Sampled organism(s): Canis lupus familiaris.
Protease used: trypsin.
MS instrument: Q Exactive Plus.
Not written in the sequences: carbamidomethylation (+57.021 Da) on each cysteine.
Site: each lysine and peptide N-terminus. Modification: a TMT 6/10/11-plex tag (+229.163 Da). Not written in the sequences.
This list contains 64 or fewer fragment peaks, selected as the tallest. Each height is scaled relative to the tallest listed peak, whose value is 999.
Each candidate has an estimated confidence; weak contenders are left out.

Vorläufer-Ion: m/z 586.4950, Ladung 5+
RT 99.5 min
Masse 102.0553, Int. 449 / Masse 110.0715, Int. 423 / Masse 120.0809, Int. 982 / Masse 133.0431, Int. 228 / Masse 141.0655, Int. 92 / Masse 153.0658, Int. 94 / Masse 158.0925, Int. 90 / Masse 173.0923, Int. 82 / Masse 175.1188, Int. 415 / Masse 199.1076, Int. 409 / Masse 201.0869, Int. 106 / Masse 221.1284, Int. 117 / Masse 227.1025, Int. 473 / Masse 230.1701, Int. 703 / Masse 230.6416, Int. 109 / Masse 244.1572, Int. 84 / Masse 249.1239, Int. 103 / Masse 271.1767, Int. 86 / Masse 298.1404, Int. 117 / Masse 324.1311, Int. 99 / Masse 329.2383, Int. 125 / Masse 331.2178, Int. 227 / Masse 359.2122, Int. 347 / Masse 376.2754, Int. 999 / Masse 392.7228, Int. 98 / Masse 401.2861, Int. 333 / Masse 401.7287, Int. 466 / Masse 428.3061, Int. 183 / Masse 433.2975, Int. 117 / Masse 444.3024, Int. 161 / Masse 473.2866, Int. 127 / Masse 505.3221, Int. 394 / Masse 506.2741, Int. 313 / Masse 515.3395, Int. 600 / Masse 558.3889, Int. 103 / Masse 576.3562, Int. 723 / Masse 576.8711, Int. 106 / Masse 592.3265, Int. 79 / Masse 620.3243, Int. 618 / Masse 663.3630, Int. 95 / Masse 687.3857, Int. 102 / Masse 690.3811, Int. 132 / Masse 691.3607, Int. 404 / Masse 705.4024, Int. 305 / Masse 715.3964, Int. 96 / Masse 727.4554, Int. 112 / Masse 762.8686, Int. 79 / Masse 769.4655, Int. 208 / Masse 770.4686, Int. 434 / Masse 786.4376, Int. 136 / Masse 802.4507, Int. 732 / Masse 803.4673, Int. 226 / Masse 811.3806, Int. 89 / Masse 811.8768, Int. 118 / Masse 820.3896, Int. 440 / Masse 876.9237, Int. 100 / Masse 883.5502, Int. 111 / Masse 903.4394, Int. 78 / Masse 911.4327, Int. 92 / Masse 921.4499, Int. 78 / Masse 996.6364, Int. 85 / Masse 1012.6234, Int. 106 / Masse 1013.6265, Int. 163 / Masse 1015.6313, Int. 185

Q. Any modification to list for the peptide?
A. Modifications to report: none.

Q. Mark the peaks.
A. 376.2754 = y1+ | 120.0809 = F immonium | 802.4507 = y5+ | 576.3562 = y3+ | 230.1701 = whole tag | 620.3243 = b3+ | 227.1025 = PE internal | 401.7287 = y5++ | 102.0553 = E immonium | 110.0715 = H immonium | 199.1076 = PE-CO internal | 691.3607 = b4+ | 505.3221 = y2+ | 359.2122 = b1+ | 705.4024 = y4+ | 133.0431 = C(cam) immonium | 331.2178 = a1+ | 811.8768 = b12-NH3++ | 221.1284 = TF-CO internal | 298.1404 = PEA internal | 201.0869 = AE internal | 249.1239 = TF internal | 687.3857 = y4-H2O+ | 876.9237 = b13++ | 324.1311 = HAD internal | 392.7228 = y5-H2O++ | 663.3630 = a4+ | 811.3806 = b12-H2O++ | 244.1572 = y2-H2O++ | 173.0923 = AE-CO internal | 592.3265 = a3+ | 762.8686 = b11++ | 903.4394 = b6-H2O+ | 921.4499 = b6+

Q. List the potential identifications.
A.
1. EFNAETFTFHADLCTLPEAEK, 99%

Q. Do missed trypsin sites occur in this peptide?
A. No missed sites.

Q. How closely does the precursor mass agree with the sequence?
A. Theoretical m/z 586.4956; mass error -1.1 ppm.

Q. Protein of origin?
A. Albumin (ALB, P49822), residues 525 to 545.